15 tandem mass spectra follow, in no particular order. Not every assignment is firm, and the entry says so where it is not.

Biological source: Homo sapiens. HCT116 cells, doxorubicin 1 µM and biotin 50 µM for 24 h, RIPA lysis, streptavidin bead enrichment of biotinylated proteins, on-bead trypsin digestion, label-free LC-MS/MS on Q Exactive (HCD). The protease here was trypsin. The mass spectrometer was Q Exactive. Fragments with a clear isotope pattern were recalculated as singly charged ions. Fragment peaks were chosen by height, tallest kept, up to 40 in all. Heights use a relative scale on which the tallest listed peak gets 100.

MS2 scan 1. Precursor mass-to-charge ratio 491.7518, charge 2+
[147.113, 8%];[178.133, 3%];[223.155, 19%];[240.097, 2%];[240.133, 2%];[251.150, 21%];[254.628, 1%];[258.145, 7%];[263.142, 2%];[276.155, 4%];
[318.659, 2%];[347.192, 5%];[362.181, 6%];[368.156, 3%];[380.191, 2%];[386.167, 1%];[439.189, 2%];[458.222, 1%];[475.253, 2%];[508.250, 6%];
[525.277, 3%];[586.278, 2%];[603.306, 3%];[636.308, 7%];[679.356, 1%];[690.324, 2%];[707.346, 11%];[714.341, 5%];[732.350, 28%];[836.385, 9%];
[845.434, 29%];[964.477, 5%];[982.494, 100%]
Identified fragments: y1 +K 147.113, y2 +E 276.155, y3 +A 347.192, y4 +Q 475.253, y5 +Q 603.306, y6 +E 732.350, y7 +L 845.434, b2 +HL 251.150, b3 +E 380.191, b4 +Q 508.250, b4++ 254.628, b5 +Q 636.308, b5++ 318.659, b6 +A 707.346, b7 +E 836.385, y2-H2O 258.145, y4-NH3 458.222, y5-NH3 586.278, y6-H2O 714.341, b3-H2O 362.181, b6-NH3 690.324, a2 223.155, p 982.494, int. EQQ-H2O 368.156, int. EQQ 386.167
Peptide: HLEQQAEK
Chance of being right: 0.99
Mods: none
Elemental formula: C41H67N13O15
Precursor error: +1.1 ppm
Bond coverage: 7 of 7
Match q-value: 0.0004

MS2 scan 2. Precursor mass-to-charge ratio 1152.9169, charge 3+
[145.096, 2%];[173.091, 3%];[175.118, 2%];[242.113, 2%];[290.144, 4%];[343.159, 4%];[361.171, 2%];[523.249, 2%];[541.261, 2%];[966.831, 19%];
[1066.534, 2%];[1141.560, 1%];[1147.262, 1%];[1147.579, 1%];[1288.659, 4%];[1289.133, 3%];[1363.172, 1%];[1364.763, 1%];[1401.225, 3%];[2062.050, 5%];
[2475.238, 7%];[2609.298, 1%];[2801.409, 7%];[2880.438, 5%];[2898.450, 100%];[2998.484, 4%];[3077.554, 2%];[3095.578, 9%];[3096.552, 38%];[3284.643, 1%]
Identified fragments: y1 +R 175.118, y2 +D 290.144, y12 1364.763, y19 2062.050, y24 2475.238, y25++ +T 1288.659, y27 +PQ 2801.409, y27++ 1401.225, y28 +P 2898.450, y30 +PT 3096.552, y31+++ +T 1066.534, y32 +S 3284.643, b2 +TA 173.091, b4 +ST 361.171, y28-H2O 2880.438, b3-H2O 242.113, b4-H2O 343.159, b6-H2O 541.261, a2 145.096
Peptide: TASTPTPPQTGGGLEPQANGETPQVAVIVRPDDR
Chance of being right: 0.90
Mods: none
Elemental formula: C146H238N44O53
Precursor error: +0.2 ppm
Bond coverage: 11 of 33
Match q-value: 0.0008

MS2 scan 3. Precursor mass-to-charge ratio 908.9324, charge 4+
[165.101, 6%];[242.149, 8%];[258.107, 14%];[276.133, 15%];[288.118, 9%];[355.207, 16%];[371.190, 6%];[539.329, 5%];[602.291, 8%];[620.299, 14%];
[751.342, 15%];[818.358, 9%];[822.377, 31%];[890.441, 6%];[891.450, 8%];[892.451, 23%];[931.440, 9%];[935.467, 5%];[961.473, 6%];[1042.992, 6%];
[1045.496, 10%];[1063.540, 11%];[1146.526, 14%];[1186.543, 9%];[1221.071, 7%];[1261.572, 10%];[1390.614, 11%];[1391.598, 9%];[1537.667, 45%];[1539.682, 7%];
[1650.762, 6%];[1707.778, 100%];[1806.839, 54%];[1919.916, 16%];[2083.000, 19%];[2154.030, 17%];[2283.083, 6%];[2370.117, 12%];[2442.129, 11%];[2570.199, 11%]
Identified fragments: y3 +HAK 355.207, y20 2370.117, y21++ +A 1221.071, y22 +E 2570.199, y25+++ +ALQ 961.473, b2 +FQ 276.133, b6 620.299, b7 +M 751.342, b8 +A 822.377, b9 +L 935.467, b10 +Q 1063.540, b6-H2O 602.291, b10-H2O 1045.496, int. LQE 371.190
Peptide: FQSSAVMALQEAC[+58.0055]ESYLVGLFEDTNLC[+58.0055]VIHAK
Chance of being right: 0.90

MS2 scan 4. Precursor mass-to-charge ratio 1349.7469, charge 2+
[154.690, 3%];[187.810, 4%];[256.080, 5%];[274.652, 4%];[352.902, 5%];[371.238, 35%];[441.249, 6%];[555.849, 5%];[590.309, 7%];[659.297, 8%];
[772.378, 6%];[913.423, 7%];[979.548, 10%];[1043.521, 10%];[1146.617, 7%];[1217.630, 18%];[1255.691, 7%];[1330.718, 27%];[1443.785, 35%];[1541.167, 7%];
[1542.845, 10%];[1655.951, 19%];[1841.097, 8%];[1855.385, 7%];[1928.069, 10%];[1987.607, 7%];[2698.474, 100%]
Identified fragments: y6 590.309, y12 1217.630, y13 +L 1330.718, y14 +L 1443.785, y15 +V 1542.845, y16 +L 1655.951, b6 659.297, b7 +L 772.378, b10 +SAL 1043.521, b12 +LV 1255.691, b9-NH3 913.423, p 2698.474
Peptide: SDQTNILSALLVLLQDSLLATASSPK
Chance of being right: 0.90
Mods: none
Elemental formula: C118H204N30O41
Precursor error: -0.3 ppm
Bond coverage: 8 of 25
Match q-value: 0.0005

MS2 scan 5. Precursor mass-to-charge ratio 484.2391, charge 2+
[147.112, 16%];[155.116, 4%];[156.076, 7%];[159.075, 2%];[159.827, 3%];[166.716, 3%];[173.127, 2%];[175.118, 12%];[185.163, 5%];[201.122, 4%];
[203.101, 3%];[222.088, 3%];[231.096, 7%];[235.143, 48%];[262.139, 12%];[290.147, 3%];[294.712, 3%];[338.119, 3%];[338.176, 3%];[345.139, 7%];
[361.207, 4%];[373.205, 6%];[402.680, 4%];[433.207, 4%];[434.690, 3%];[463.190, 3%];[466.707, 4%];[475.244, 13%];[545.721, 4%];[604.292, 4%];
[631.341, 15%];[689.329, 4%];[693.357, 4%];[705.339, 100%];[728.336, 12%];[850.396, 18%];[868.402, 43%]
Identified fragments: y1 +K 147.112, y2 +D 262.139, y3 +V 361.207, y4 +N 475.244, y5 +E 604.292, y6 +T 705.339, y7 +Y 868.402, y7-H2O 850.396, a2 235.143, int. TE-CO 203.101, int. TE 231.096, int. TEN 345.139
Peptide: VYTENVDK
Chance of being right: 0.99
Mods: none
Elemental formula: C42H66N10O16
Precursor error: -2.2 ppm
Bond coverage: 7 of 7
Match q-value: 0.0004

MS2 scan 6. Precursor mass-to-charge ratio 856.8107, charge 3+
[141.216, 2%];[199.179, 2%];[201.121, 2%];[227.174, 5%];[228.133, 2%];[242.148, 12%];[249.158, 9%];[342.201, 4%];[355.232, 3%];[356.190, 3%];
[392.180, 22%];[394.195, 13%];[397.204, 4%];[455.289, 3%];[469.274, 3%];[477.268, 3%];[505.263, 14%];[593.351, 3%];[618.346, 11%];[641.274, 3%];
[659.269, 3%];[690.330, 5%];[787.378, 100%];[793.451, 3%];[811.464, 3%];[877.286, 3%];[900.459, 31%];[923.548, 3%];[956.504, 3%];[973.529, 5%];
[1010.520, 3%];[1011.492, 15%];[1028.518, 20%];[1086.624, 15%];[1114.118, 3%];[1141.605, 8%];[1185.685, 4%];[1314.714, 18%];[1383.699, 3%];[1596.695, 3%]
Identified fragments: y6 690.330, y7 +P 787.378, y7++ 394.195, y8 +L 900.459, y9 +Q 1028.518, y10 +L 1141.605, b3 +LYD 392.180, b4 +I 505.263, b5 +I 618.346, b8 +LQN 973.529, b9 +L 1086.624, b10 +V 1185.685, b11 +E 1314.714, y9-H2O 1010.520, y9-NH3 1011.492, b8-NH3 956.504, a2 249.158, a4 477.268, int. II-CO 199.179, int. II 227.174, int. NL 228.133, int. LQ 242.148, int. DII 342.201, int. ILQ 355.232, int. LQN 356.190, int. PGLE 397.204, int. ILQN 469.274, int. PGLEED 641.274
Peptide: LYDIILQNLVELLQLPGLEEDK
Chance of being right: 0.99
Mods: none
Elemental formula: C118H194N26O37
Precursor error: +0.2 ppm
Bond coverage: 12 of 21
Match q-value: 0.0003

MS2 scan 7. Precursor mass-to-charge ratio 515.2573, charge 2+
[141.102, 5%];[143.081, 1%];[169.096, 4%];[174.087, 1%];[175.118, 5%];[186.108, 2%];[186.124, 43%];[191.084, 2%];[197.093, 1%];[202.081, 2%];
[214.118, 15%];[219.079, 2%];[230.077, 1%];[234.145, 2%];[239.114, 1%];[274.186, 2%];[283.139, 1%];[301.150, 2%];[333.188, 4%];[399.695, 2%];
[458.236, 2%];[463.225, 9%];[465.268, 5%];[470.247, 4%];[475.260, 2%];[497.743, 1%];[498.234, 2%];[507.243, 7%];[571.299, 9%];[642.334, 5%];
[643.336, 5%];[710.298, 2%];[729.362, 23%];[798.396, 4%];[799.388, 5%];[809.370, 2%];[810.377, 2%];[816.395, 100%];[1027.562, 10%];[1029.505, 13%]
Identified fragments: y1 +R 175.118, y3 +SA 333.188, y4 +H 470.247, y5 +T 571.299, y6 +A 642.334, y7 +S 729.362, y8 +S 816.395, y9++ +V 458.236, b2 +NV 214.118, b3 +S 301.150, y8-H2O++ 399.695, b2-NH3 197.093, b3-H2O 283.139, a2 186.124, p 1029.505, int. TH 239.114
Peptide: NVSSATHSAR
Chance of being right: 0.99
Mods: none
Elemental formula: C40H68N16O16
Precursor error: +0.1 ppm
Bond coverage: 8 of 9
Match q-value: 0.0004

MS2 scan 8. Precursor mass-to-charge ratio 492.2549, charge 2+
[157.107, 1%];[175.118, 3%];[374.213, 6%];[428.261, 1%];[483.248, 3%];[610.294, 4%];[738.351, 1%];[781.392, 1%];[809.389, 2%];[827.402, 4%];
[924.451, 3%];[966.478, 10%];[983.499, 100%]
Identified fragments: y1 +R 175.118, y4 +GAA 374.213, y9 827.402, b6 610.294, b8 +GA 738.351, b9 +A 809.389, y1-H2O 157.107, a9 781.392, p-H2O++ 483.248, p 983.499
Peptide: RPSGPDGAAR
Chance of being right: 0.90
Mods: none
Elemental formula: C39H66N16O14
Precursor error: +0.8 ppm
Bond coverage: 4 of 9
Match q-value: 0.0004

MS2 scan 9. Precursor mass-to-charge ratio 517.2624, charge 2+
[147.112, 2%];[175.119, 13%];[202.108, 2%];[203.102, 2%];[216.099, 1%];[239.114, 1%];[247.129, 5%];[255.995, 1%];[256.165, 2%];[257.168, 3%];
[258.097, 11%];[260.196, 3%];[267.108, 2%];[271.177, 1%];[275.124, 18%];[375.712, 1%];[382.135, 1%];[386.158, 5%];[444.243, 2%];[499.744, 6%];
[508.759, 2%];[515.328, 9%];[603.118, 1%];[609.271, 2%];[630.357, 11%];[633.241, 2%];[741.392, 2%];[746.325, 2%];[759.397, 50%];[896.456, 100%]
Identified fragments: y1 +R 175.119, y4 +NLL 515.328, y5 +D 630.357, y6 +E 759.397, y7 +H 896.456, b2 +HH 275.124, b5 +EDN 633.241, b6 +L 746.325, y2-NH3 271.177, y6-H2O 741.392, b3-H2O 386.158, a2 247.129, int. HE-CO 239.114, int. HE 267.108, int. HED 382.135
Peptide: HHEDNLLR
Chance of being right: 0.99
Mods: none
Elemental formula: C43H68N16O14
Precursor error: +0.2 ppm
Bond coverage: 7 of 7
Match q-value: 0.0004

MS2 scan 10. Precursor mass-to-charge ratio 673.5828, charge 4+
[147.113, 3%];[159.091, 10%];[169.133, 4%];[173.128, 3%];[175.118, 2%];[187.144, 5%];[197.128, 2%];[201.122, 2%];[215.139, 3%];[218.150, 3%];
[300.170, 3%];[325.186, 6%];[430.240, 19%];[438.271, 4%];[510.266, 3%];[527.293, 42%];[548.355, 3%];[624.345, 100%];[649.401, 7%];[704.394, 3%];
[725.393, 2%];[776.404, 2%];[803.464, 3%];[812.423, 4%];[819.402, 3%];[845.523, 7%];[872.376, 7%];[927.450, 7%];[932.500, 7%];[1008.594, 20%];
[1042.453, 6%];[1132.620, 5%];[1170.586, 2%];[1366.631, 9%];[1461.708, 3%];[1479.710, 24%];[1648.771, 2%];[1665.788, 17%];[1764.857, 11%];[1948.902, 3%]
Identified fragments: y1 +R 175.118, y4 +PGT 430.240, y5 +P 527.293, y6 +P 624.345, y7 +T 725.393, y8 +S 812.423, y9 +D 927.450, b9 1042.453, b12 +PVQ 1366.631, b13 +L 1479.710, b14 +W 1665.788, b15 +V 1764.857, y5-NH3 510.266, b13-H2O 1461.708, b14-NH3 1648.771, b17-H2O 1948.902, int. PV-CO 169.133, int. PV 197.128, int. LW 300.170, int. PVQ 325.186, int. PVQL 438.271, W immonium 159.091
Peptide: M(+15.99)FCQLAKTCPVQLWVDSTPPPGTR
Chance of being right: 0.90
Mods: oxidation on M1
Elemental formula: C119H187N31O34S3
Precursor error: +0.1 ppm
Bond coverage: 11 of 23
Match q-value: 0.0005

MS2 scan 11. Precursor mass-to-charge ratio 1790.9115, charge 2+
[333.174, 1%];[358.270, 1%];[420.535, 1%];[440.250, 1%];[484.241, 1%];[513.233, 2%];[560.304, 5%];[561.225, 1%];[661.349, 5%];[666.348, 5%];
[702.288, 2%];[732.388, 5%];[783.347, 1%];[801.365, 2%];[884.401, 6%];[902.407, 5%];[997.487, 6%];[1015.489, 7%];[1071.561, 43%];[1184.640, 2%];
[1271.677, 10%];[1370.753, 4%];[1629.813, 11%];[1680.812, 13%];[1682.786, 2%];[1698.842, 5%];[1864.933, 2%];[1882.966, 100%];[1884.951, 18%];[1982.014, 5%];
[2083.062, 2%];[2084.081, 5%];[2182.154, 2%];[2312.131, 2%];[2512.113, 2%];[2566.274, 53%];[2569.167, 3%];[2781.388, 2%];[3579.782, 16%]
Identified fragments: y3 +EGK 333.174, y6 +GGL 560.304, y7 +T 661.349, y8 +A 732.388, y11 +PEI 1071.561, y12 +L 1184.640, y13 +S 1271.677, y14 +V 1370.753, y17 +SGD 1629.813, y20 +PGV 1882.966, y21 +V 1982.014, y22 +T 2083.062, y23 +V 2182.154, y27 2566.274, b7 702.288, b8 +V 801.365, b9 +T 902.407, b10 +L 1015.489, b17 1698.842, y20-H2O 1864.933, b8-H2O 783.347, b9-H2O 884.401, b10-H2O 997.487, b17-H2O 1680.812, int. PTGEV 484.241
Peptide: GEETGIDVTLPTGEVTVPGVSGDVSLPEIATGGLEGK
Chance of being right: 0.90
Mods: none
Elemental formula: C154H254N38O59
Precursor error: +1.1 ppm
Bond coverage: 17 of 36
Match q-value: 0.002

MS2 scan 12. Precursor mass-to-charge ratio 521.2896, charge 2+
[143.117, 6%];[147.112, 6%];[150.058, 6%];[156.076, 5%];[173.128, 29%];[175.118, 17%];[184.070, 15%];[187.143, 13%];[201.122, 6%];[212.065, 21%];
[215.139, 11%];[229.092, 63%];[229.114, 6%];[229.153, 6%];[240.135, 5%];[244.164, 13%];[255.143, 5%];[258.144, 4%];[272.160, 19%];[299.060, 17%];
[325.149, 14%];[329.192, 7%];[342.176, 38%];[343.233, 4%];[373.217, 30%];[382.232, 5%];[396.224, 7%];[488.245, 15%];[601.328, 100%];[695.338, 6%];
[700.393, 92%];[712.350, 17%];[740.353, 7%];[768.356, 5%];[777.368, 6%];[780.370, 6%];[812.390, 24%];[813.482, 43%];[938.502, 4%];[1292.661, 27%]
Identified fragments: y1 +R 175.118, y3 +TP 373.217, y4 +D 488.245, y5 +I 601.328, y6 +V 700.393, y7 +L 813.482, b2 +NN 229.092, b3 +L 342.176, y2-NH3 255.143, b2-NH3 212.065, b3-NH3 325.149
Peptide: NNLVIDTPR
Chance of being right: 0.99
Mods: none
Elemental formula: C44H76N14O15
Precursor error: +3.1 ppm
Bond coverage: 6 of 8
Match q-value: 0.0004

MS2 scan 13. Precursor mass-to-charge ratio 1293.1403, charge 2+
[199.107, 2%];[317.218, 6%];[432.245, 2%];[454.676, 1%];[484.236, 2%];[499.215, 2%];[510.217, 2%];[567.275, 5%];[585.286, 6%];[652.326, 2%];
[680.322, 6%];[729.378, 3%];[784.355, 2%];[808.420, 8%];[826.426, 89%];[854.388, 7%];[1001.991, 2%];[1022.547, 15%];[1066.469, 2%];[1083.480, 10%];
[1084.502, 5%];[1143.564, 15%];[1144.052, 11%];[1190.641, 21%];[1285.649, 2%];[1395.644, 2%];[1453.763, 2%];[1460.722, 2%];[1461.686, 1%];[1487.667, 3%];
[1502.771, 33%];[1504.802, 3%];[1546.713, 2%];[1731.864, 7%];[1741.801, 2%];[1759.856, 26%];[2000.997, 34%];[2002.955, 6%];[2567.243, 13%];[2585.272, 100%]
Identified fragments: y3 +GIK 317.218, y4 +D 432.245, y7 +PAE 729.378, y8 +P 826.426, y10 +PV 1022.547, y12 +PA 1190.641, y15 +PNT 1502.771, y17 +TQ 1731.864, y20 +PGD 2000.997, y23++ +PST 1143.564, b2 +TP 199.107, b5 +TPS 484.236, b6 +T 585.286, b9 +PGD 854.388, b11 +TQ 1083.480, b14 +PNT 1395.644, b18 1759.856, y8-H2O 808.420, b6-H2O 567.275, b11-NH3 1066.469, b16-NH3 1546.713, p 2585.272, int. PGDTQ 499.215, int. PPAED 510.217
Peptide: TPTPSTPGDTQPNTPAPVPPAEDGIK
Chance of being right: 0.90
Mods: none
Elemental formula: C112H177N29O41
Precursor error: +0.1 ppm
Bond coverage: 12 of 25
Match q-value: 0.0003

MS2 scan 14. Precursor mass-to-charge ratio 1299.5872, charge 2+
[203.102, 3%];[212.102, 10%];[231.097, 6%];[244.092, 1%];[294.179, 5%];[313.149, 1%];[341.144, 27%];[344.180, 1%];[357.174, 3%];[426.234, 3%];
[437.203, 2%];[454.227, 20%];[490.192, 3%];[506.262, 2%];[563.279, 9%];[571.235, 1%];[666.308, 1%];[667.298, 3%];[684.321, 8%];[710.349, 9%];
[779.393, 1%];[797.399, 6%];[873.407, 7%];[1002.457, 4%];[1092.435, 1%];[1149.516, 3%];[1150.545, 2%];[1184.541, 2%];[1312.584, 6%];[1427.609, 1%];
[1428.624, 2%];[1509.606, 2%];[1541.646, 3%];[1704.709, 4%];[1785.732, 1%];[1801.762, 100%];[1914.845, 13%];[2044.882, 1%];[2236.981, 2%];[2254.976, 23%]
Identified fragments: y6 684.321, y7 +I 797.399, b15 1704.709, b16 +P 1801.762, b17 +I 1914.845, y6-H2O 666.308, y7-H2O 779.393
Peptide: DRAHPAAEEEDDPDRPIEFSSSK
Chance of being right: 0.60

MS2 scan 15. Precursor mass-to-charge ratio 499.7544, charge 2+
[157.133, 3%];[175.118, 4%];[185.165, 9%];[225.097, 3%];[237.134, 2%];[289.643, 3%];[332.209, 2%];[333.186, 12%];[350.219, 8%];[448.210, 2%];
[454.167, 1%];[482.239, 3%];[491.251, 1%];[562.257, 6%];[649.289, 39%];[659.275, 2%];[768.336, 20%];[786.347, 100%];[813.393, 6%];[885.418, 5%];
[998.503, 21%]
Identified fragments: y1 +R 175.118, y3 +GT 333.186, y4 +D 448.210, y5 +N 562.257, y6 +S 649.289, y7 +H 786.347, y8 +V 885.418, b3 +LVH 350.219, y7-H2O 768.336, b3-H2O 332.209, a2 185.165, p 998.503, int. HS 225.097, int. VH 237.134, int. HSND 454.167
Peptide: LVHSNDGTR
Chance of being right: 0.99
Mods: none
Elemental formula: C40H67N15O15
Precursor error: +0.1 ppm
Bond coverage: 7 of 8
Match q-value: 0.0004